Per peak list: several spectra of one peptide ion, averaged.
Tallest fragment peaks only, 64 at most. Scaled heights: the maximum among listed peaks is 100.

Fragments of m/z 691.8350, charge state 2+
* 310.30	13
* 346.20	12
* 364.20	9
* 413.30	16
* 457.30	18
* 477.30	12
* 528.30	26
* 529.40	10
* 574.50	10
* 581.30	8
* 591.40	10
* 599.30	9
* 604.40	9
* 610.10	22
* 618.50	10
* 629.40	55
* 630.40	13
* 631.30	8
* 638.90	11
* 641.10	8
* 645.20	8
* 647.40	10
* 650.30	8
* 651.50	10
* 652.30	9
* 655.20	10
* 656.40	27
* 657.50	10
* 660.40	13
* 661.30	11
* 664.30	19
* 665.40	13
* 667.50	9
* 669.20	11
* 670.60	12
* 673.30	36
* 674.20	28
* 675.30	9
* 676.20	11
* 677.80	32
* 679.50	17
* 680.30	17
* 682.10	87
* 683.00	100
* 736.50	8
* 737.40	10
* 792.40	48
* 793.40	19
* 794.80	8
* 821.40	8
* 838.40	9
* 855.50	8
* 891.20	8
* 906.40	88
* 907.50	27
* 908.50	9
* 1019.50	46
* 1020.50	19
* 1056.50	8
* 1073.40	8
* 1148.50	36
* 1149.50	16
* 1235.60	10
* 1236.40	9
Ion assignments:
310.30,y2 +YK
457.30,y3 +F
528.30,y4 +A
629.40,y5 +T
792.40,y6 +Y
906.40,y7 +N
1019.50,y8 +L
1148.50,y9 +E
1235.60,y10 +S
618.50,y10(2+)
364.20,b3 +FSE
477.30,b4 +L
591.40,b5 +N
855.50,b7 +YT
1073.40,b9 +AF
346.20,b3-18
736.50,b6-18
737.40,b6-17
838.40,b7-17
1056.50,b9-17
683.00,parent-18(2+)
529.40,y4 isotope
630.40,y5 isotope
793.40,y6 isotope
907.50,y7 isotope
1020.50,y8 isotope
1149.50,y9 isotope
1236.40,y10 isotope
Best match: FSELNYTAFYK (prob. 99%)
Molecular formula: C67H91N13O19
Monoisotopic mass: 1381.6554 Da
Share of listed intensity explained: 54%
Backbone bonds with an ion: 9 of 10

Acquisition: The sample material stems from Schizosaccharomyces pombe. Precursors were fragmented using CID. Low-resolution MS/MS; allow 0.5 m/z on fragment masses.